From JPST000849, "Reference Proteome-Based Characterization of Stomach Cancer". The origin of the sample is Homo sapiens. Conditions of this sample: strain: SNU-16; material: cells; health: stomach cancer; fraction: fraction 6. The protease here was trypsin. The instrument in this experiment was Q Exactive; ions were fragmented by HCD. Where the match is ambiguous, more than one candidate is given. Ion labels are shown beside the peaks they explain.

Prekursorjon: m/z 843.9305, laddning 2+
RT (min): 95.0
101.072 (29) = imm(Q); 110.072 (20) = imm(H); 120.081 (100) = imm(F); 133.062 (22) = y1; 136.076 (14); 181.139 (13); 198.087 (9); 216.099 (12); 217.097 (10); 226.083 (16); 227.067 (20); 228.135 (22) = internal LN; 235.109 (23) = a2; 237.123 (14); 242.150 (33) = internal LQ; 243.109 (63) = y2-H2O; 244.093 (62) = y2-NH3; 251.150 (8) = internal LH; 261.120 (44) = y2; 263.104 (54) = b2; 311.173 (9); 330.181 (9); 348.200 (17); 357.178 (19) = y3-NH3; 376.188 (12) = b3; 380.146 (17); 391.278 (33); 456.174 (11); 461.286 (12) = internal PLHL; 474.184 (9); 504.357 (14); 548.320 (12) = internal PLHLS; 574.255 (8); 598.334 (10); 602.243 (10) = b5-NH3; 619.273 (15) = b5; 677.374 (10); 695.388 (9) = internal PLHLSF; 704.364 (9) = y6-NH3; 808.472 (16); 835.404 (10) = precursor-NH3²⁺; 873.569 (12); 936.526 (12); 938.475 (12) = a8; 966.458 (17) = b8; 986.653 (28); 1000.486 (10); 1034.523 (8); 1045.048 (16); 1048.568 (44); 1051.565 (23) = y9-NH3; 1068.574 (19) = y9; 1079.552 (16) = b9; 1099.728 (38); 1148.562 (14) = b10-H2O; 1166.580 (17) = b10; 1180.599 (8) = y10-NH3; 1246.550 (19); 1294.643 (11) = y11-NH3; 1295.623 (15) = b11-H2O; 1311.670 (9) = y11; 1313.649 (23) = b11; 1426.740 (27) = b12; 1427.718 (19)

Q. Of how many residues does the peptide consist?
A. Peptide length = 14 residues.

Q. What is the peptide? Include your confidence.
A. FDLNEPLHLSFLQN (prob. 99%)